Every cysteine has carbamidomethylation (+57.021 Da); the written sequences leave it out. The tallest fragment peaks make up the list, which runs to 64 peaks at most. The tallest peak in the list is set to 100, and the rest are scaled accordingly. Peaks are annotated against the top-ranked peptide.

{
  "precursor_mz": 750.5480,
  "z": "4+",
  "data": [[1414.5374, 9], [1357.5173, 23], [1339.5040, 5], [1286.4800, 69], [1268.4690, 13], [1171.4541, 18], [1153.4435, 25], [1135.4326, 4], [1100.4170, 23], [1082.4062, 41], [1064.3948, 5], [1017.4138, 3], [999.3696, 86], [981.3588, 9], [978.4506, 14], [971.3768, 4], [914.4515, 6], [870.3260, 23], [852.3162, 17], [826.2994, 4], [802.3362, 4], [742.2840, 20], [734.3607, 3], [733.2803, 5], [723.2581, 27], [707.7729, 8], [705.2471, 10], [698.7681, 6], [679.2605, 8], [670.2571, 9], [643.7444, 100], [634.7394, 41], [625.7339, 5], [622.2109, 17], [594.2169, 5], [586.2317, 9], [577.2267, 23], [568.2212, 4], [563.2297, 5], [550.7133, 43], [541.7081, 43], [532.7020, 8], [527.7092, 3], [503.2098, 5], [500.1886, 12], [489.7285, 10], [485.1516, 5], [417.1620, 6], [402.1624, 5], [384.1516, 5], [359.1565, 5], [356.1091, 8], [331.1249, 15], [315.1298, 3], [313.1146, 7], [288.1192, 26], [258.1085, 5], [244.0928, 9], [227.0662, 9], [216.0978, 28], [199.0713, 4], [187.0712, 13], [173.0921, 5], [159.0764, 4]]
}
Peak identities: 159.0764 [SA internal], 173.0921 [TA internal], 187.0712 [AD internal], 216.0978 [AGS internal], 227.0662 [b2-H3PO4], 244.0928 [DAG internal], 258.1085 [ADA internal], 288.1192 [TAD internal], 315.1298 [ADAG internal], 331.1249 [DAGS internal], 356.1091 [b3-H3PO4], 359.1565 [TADA internal], 417.1620 [ETAD internal], 485.1516 [b4-H3PO4], 489.7285 [y8²⁺], 500.1886 [b8-H3PO4²⁺], 550.7133 [b9-H3PO4²⁺], 586.2317 [b10-H3PO4²⁺], 622.2109 [b5-H3PO4], 643.7444 [b11-H3PO4²⁺], 679.2605 [b12-H3PO4²⁺], 707.7729 [b13-H3PO4²⁺], 723.2581 [b6-H3PO4], 734.3607 [y6], 870.3260 [b7-H3PO4], 914.4515 [y8-CH4SO], 978.4506 [y8], 999.3696 [b8-H3PO4], 1100.4170 [b9-H3PO4], 1171.4541 [b10-H3PO4], 1268.4690 [b22-H2O²⁺], 1286.4800 [b11-H3PO4], 1357.5173 [b12-H3PO4], 1414.5374 [b13-H3PO4]
Interpretation: (ac)-S(ph)DEEHTFETADAGSSATYPM(ox)QCSALR
Reliability: confident
Other contenders: none
Chemical formula: C119H180N33O52PS2
Backbone bonds with an ion: 2 of 25
Observed mass: 2998.163 Da
Order taken from the database: S1-Y18, P19-M20, Q21-R26

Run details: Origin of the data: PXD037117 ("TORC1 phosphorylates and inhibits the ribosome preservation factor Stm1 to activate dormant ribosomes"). Organisms in this study: Saccharomyces cerevisiae and Homo sapiens. Experimental condition: extract: phosphopeptides (Fe(III)-IMAC enrichment). Measurements were performed with Orbitrap Fusion Lumos as the instrument.